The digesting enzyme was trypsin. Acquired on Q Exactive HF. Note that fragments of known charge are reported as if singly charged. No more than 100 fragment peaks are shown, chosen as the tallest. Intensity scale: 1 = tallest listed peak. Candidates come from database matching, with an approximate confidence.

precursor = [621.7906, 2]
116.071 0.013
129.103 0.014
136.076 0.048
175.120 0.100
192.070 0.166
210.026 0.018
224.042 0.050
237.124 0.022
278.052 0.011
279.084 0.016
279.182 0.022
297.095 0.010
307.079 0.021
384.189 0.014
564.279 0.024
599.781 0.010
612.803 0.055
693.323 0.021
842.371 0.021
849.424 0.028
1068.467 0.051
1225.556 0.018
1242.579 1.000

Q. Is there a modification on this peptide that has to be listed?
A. No, none to report.

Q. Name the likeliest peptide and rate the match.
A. YTEREYPER (confidence 0.99)

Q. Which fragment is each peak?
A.
136.076 Imm-Y
175.120 y1
237.124 a2
384.189 y3-NH3
564.279 y4
693.323 y5
842.371 b6
849.424 y6
1068.467 b8
1242.579 precursor